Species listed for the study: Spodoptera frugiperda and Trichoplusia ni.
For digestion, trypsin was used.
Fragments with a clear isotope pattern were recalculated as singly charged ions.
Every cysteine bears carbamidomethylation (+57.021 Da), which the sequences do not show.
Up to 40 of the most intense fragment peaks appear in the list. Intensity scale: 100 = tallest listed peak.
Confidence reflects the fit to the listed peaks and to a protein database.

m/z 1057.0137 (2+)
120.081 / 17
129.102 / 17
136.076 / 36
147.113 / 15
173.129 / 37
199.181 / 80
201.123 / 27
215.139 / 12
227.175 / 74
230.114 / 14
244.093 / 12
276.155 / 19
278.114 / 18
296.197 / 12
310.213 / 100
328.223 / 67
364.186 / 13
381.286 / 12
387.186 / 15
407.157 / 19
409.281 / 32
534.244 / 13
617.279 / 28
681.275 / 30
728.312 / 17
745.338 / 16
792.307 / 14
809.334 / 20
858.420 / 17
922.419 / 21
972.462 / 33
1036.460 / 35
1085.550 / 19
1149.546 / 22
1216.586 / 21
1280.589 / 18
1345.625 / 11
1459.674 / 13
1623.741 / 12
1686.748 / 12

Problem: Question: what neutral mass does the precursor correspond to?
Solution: 2112.013 Da, from (m/z − 1.00728) × 2.

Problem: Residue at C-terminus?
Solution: It is lysine (K).

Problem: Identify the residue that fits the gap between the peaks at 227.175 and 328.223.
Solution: Delta = 101.048; match: threonine (T) (residue mass 101.048).

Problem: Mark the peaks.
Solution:
m/z 147.113: y1 +K
m/z 276.155: y2 +E
m/z 534.244: y4 +EE
m/z 681.275: y5 +M[Oxidation]
m/z 809.334: y6 +Q
m/z 922.419: y7 +L
m/z 1036.460: y8 +N
m/z 1149.546: y9 +L
m/z 1280.589: y10 +M
m/z 1686.748: y13 +YNE
m/z 227.175: b2 +LI
m/z 328.223: b3 +T
m/z 129.102: y1-18
m/z 387.186: y3-18
m/z 617.279: y5-64
m/z 745.338: y6-64
m/z 792.307: y6-17
m/z 858.420: y7-64
m/z 972.462: y8-64
m/z 1085.550: y9-64
m/z 1216.586: y10-64
m/z 1345.625: y11-64
m/z 1459.674: y12-64
m/z 310.213: b3-18
m/z 409.281: b4-18
m/z 199.181: a2
m/z 173.129: int. TV-28
m/z 201.123: int. TV
m/z 215.139: int. IT
m/z 244.093: int. NE
m/z 278.114: int. YN
m/z 364.186: int. TVY
m/z 407.157: int. YNE
m/z 136.076: Y immonium

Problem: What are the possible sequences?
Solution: LITVYNEMLNLQM[Oxidation]EEEK
Confidence in the match: secure, 99%

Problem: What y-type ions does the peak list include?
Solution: y1, y2, y4, y5, y6, y7, y8, y9, y10 and y13.

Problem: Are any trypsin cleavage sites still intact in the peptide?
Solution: It has none.